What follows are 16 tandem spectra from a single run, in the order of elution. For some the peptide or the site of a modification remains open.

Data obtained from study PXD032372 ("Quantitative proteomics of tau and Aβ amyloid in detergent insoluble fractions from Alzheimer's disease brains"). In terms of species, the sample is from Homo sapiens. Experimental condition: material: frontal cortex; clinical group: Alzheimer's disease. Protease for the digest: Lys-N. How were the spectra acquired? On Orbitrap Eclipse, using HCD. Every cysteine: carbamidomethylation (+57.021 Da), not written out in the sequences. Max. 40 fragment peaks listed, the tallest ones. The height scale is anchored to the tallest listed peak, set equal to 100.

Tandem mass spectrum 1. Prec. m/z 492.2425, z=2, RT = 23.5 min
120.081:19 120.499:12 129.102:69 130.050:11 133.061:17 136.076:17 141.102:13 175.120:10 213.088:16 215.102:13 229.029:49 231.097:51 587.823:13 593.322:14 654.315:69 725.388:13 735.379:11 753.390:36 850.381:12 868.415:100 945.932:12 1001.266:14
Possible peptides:
* KGQGPGEVDP 90%
Calculated monoisotopic mass: 982.4720 Da | Bonds covered: 3 of 9 | Neutral mass: 982.470 Da
Fragment annotation:
213.088  y2-H2O
215.102  int(VD)
231.097  y2
654.315  b7
735.379  b8-H2O
753.390  b8
868.415  b9

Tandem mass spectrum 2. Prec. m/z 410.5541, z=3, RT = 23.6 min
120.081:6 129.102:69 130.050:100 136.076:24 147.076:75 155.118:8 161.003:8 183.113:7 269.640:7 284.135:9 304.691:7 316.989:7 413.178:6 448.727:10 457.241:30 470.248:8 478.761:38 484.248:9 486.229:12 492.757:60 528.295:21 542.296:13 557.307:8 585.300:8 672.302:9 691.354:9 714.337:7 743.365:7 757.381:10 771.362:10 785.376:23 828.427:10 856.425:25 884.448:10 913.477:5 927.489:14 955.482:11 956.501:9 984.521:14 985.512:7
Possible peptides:
* KALADEREAVQ 90%
Calculated monoisotopic mass: 1228.6412 Da | Bonds covered: 3 of 10 | Neutral mass: 1228.640 Da
Fragment annotation:
130.050  y1-NH3
147.076  y1
183.113  b2-NH3
448.727  b8-NH3^2+
457.241  b8^2+
484.248  b9-NH3^2+
486.229  int(EREA)
492.757  b9^2+
542.296  b10^2+
585.300  y5-NH3
714.337  y6-NH3
913.477  b8
984.521  b9

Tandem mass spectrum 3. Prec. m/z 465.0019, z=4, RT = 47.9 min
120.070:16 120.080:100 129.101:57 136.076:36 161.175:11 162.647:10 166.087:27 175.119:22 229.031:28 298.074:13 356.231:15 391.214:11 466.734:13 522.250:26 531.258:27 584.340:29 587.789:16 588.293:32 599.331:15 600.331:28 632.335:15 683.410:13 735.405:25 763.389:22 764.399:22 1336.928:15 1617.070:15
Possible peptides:
* KQVIDVLETDKHFRE 90%
Calculated monoisotopic mass: 1855.9792 Da | Bonds covered: 6 of 14 | Neutral mass: 1855.978 Da
Fragment annotation:
120.080  b2-H2O^2+
356.231  b3
466.734  y7^2+
522.250  y8-H2O^2+
531.258  y8^2+
584.340  b5
587.789  y9^2+
588.293  y4
683.410  b6

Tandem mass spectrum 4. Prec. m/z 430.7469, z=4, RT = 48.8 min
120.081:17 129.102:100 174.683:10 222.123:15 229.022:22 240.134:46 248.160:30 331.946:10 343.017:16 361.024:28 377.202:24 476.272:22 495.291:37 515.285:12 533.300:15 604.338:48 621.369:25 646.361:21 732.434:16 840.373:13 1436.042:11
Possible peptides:
* KGFSIAKEGVVGAVEKT 90%
Calculated monoisotopic mass: 1718.9567 Da | Bonds covered: 6 of 16 | Neutral mass: 1718.958 Da
Fragment annotation:
120.081  immonium F
248.160  y2
377.202  y3
476.272  y4
515.285  b5-H2O
533.300  b5
604.338  b6
732.434  b7

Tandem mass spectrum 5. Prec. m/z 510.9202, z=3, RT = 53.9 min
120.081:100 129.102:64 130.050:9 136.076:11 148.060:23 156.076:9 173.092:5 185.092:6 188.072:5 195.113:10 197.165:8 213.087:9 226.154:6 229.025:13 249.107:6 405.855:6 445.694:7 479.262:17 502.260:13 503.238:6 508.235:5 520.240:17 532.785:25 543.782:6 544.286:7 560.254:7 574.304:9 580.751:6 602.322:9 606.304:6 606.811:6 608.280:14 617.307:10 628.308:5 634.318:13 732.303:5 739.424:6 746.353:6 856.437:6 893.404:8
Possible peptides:
* KLLSDHIEQM(ox)ATE 90%
Calculated monoisotopic mass: 1529.7396 Da | Bonds covered: 4 of 12 | Neutral mass: 1529.739 Da
Fragment annotation:
130.050  y1-H2O
148.060  y1
249.107  y2
532.785  b9^2+
606.304  b10^2+
606.811  b10^2+ isotope

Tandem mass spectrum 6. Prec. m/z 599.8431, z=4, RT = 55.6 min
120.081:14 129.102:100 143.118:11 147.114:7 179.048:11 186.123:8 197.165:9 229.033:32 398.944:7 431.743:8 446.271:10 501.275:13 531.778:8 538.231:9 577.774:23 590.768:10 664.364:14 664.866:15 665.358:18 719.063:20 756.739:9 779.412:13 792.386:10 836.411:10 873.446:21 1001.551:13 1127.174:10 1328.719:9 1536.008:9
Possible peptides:
* KLAVEKGIDLTQVKGTGPDGRIT 90%
Calculated monoisotopic mass: 2395.3435 Da | Bonds covered: 6 of 22 | Neutral mass: 2395.343 Da
Fragment annotation:
186.123  y3-H2O^2+
446.271  y4
501.275  y10^2+
665.358  y13^2+
719.063  y21^3+
779.412  y15^2+
873.446  y9
1001.551  y10

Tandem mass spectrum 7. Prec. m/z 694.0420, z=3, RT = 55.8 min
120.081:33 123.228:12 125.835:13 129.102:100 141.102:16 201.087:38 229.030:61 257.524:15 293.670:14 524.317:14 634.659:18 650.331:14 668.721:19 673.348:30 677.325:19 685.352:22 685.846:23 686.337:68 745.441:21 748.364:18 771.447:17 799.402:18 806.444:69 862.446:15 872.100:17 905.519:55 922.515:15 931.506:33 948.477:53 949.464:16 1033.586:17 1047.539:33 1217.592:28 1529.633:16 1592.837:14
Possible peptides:
* KGQPLGPAGVQVSLRNTGTEA 90%
Calculated monoisotopic mass: 2079.1073 Da | Bonds covered: 7 of 20 | Neutral mass: 2079.104 Da
Fragment annotation:
201.087  y2-H2O
524.317  b5
748.364  y7
806.444  b9
905.519  b10
922.515  b19-H2O^2+
931.506  b19^2+
948.477  y9
1033.586  b11
1047.539  y10

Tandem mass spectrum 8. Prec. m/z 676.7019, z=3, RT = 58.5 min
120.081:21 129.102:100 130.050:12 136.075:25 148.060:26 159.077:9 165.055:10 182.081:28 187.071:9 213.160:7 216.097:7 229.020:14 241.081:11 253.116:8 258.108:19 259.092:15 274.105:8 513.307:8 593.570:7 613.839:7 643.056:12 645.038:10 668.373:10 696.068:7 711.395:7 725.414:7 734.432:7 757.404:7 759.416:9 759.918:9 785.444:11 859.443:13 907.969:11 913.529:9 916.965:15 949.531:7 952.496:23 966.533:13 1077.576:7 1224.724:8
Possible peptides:
* KVLVEDTKVLVQNAAGSQE 60%
Neutral mass: 2027.084 Da
Fragment annotation:
130.050  y1-H2O
148.060  y1
258.108  y2-H2O
259.092  y2-NH3
725.414  b13-NH3^2+
785.444  b7
913.529  b8

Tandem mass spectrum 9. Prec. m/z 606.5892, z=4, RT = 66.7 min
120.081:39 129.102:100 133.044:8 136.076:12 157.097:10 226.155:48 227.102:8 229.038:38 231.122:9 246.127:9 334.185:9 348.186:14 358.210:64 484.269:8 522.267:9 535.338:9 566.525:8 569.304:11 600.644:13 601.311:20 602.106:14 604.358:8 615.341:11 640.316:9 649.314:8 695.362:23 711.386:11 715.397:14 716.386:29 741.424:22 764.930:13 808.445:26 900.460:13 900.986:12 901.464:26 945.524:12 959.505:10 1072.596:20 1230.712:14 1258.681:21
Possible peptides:
* KHLGVCISVANNRLFVGSIPKN 90%
Calculated monoisotopic mass: 2422.3267 Da | Bonds covered: 7 of 21 | Neutral mass: 2422.328 Da
Fragment annotation:
120.081  immonium F
133.044  immonium C(cam)
348.186  b6^2+
358.210  y3
535.338  b5
615.341  y6
695.362  b6
715.397  y13^2+
716.386  b13-H2O^2+
764.930  y14^2+
808.445  b7

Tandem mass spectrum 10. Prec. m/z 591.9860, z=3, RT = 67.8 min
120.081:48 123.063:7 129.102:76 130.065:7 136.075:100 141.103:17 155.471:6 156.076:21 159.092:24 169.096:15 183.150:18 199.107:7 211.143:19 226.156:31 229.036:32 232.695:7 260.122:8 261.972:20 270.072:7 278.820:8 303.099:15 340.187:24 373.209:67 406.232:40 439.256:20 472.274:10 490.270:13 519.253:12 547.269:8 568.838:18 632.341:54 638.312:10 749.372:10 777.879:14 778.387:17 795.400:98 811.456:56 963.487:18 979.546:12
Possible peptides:
* KPSTFAYPAPLEVPKE 90%
Calculated monoisotopic mass: 1772.9349 Da | Bonds covered: 6 of 15 | Neutral mass: 1772.936 Da
Fragment annotation:
120.081  immonium F
136.075  immonium Y
141.103  int(PA-CO)
169.096  int(PA)
183.150  int(PL-CO)
199.107  b4-NH3^2+
211.143  int(PL)
226.156  b2
340.187  int(PLE)
373.209  y3
406.232  y7^2+
439.256  int(PLEV)
472.274  y4
490.270  y9^2+
632.341  b6
778.387  b7-NH3
795.400  b7
811.456  y7
963.487  b9
979.546  y9

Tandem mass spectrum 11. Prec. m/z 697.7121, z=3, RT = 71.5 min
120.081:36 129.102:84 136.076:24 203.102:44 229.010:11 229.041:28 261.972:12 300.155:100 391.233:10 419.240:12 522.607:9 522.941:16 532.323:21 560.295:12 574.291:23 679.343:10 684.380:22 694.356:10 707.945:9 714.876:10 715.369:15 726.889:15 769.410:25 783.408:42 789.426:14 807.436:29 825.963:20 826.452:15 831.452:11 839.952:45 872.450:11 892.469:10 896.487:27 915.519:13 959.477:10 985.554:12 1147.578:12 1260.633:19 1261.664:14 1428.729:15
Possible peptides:
* KLEGHELPNELPAHLLPPS 90%
Calculated monoisotopic mass: 2090.1160 Da | Bonds covered: 8 of 18 | Neutral mass: 2090.114 Da
Fragment annotation:
203.102  y2
300.155  y3
419.240  int(LPAH)
532.323  int(PAHLL)
574.291  b10^2+
694.356  b6
714.876  b13^2+
783.408  b14^2+
789.426  b7-H2O
807.436  b7
839.952  b15^2+
896.487  b16^2+
1147.578  b10
1428.729  b13

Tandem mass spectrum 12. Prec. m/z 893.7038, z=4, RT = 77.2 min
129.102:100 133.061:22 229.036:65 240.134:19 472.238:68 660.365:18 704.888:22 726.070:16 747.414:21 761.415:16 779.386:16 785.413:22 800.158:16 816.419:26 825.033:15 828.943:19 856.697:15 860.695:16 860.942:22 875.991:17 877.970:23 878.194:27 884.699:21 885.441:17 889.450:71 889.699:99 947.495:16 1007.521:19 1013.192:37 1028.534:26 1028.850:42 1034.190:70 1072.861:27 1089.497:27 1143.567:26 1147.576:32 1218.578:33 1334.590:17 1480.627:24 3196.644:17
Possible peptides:
* KEVDPQGQRTIGVITKLDLM(ox)DEGTDARDVLEN 90%
Calculated monoisotopic mass: 3570.7836 Da | Bonds covered: 10 of 31 | Neutral mass: 3570.786 Da
Fragment annotation:
133.061  y1
240.134  b2-H2O
472.238  b4
660.365  b18^3+
704.888  b13^2+
761.415  b14^2+
785.413  b21^3+
816.419  y7
875.991  b16^2+
889.450  prec-NH3^4+
889.699  prec-NH3^4+ isotope
1034.190  y28^3+
1089.497  y10
1218.578  y11
1480.627  y13

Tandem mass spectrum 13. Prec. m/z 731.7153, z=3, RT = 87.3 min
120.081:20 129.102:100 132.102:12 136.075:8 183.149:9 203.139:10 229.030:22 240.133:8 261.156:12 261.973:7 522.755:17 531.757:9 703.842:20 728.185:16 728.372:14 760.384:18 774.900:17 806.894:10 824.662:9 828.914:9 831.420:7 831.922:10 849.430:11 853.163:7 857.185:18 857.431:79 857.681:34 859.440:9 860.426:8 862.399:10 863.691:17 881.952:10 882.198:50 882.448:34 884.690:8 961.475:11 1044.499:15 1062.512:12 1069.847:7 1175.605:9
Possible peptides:
* KEMSGDVRDAFVAIVQSVKN 60%
Neutral mass: 2192.124 Da
Fragment annotation:
120.081  immonium F
240.133  b2-H2O
261.156  y2
703.842  b13^2+
760.384  b14^2+

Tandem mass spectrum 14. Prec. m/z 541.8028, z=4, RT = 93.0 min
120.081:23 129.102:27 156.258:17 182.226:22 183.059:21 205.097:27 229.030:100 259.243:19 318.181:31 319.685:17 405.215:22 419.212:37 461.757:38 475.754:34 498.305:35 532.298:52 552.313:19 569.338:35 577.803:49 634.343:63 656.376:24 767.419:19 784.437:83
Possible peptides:
* KALQGASQIIAEIRETHLW 90%
Calculated monoisotopic mass: 2163.1800 Da | Bonds covered: 8 of 18 | Neutral mass: 2163.182 Da
Fragment annotation:
205.097  y1
318.181  y2
319.685  b7-H2O^2+
498.305  b5
552.313  b6-NH3
569.338  b6
577.803  y9^2+
634.343  y10^2+
656.376  b7
784.437  b8

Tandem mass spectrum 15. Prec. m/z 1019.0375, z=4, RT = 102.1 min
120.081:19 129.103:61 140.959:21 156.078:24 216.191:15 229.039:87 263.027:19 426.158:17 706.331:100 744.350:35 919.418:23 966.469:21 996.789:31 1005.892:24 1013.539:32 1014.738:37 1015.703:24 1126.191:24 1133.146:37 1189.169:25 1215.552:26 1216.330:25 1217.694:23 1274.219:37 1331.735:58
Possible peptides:
* KILDVGCGGGLLTEPLGRLGASVIGIDPVDENIKTAQCH 60%
Neutral mass: 4072.121 Da
Fragment annotation:
156.078  y1
426.158  y3-H2O
706.331  y12^2+
744.350  y6
1189.169  b24^2+
1215.552  y10
1217.694  b25^2+
1274.219  b26^2+
1331.735  b27^2+

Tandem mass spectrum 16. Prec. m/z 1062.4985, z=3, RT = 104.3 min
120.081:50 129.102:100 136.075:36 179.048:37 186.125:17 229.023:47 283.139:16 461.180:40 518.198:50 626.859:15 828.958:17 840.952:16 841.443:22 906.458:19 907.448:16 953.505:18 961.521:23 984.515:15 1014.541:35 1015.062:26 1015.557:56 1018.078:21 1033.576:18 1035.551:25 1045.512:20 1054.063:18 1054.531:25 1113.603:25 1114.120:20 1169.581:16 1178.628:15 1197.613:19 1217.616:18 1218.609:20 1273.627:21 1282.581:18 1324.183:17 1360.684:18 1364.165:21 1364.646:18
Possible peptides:
* KVDLAQRLQEALDAEMLEDEAGGGGAGPGGAC 60%
Neutral mass: 3184.474 Da
Fragment annotation:
179.048  y1
461.180  y5
518.198  y6
626.859  b11^2+
840.952  b15^2+
906.458  b16^2+